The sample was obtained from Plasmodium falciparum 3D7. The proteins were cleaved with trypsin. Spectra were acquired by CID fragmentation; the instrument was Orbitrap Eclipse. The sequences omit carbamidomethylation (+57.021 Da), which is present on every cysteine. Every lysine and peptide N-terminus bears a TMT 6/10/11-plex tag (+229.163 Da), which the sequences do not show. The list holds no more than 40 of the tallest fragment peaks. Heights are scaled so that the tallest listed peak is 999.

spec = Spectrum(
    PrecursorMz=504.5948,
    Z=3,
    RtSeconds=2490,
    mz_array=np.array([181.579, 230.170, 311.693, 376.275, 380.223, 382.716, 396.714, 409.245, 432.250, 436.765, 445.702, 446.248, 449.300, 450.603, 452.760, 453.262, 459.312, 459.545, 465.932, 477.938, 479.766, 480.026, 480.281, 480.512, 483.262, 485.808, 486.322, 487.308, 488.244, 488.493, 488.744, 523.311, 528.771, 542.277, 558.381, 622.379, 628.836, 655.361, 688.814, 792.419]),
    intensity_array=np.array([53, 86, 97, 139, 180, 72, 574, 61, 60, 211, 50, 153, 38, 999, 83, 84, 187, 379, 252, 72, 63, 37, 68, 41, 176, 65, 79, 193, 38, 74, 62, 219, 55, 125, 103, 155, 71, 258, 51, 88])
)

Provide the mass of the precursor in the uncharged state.
That works out to 1510.763 Da: (m/z − 1.00728) × 3.

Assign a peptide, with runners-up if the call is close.
NES[Phospho]IHVM[Oxidation]K [very high]

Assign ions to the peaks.
396.71 [b5-H3PO4²⁺], 655.36 [b4-H3PO4], 523.31 [y2], 436.77 [y5²⁺], 459.31 [y2-CH4SO], 380.22 [y4²⁺], 483.26 [precursor-CH4SO³⁺], 622.38 [y3], 446.25 [b6-H3PO4²⁺], 376.28 [y1], 542.28 [b3-H3PO4], 558.38 [y3-CH4SO], 311.69 [y3²⁺], 792.42 [b5-H3PO4], 230.17 [cleaved tag], 445.70 [b5²⁺]

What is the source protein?
Histone-arginine methyltransferase CARM1, putative (PF3D7_0811500, A0A5K1K956), residues 422 to 429.